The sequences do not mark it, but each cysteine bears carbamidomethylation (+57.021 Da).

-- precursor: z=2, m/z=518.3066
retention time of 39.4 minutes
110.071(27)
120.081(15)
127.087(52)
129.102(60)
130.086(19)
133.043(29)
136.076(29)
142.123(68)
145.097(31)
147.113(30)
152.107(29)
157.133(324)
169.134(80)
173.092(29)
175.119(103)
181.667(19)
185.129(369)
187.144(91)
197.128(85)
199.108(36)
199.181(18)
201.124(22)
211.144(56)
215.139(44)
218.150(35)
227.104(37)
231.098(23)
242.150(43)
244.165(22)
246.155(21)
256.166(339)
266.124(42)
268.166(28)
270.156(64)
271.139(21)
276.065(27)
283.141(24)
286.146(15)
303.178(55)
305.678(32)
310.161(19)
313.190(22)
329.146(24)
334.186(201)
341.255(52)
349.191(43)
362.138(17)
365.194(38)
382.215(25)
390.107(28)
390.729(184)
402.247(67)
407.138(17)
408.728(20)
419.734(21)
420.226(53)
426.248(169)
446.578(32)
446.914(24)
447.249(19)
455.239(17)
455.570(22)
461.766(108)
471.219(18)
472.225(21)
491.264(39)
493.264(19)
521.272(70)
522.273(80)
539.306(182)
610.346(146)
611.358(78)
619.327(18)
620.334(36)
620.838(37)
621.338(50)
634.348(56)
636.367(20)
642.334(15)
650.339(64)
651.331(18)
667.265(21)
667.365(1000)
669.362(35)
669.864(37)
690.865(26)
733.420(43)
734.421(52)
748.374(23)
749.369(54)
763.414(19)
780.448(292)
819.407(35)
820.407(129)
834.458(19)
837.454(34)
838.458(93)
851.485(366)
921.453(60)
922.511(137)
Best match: LAAIGAHVQR (secure)
Calculated monoisotopic mass: 1034.5985 Da
Mass error: +0.1 ppm
Matched intensity: 59%
Bonds covered: 9 of 9
Protein's organism: Mycobacterium tuberculosis
Observed mass: 1034.599 Da
Residues whose order the peaks leave open: none
Fragment annotation: 175.119 y1 +R, 303.178 y2 +Q, 402.247 y3 +V, 539.306 y4 +H, 610.346 y5 +A, 305.678 y5(2+), 667.365 y6 +G, 334.186 y6(2+), 780.448 y7 +I, 390.729 y7(2+), 851.485 y8 +A, 426.248 y8(2+), 461.766 y9(2+) +A, 185.129 b2 +LA, 256.166 b3 +A, 650.339 y6-17, 382.215 y7-17(2+), 834.458 y8-17, 157.133 a2, 242.150 AIG internal, 266.124 GAH internal, 313.190 AAIG internal, 365.194 HVQ internal, 110.071 imm. H

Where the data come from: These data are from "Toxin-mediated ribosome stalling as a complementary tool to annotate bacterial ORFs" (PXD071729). Species of origin: Mycobacterium tuberculosis H37Rv. Protein cleavage by trypsin. MS/MS acquired on Orbitrap Eclipse.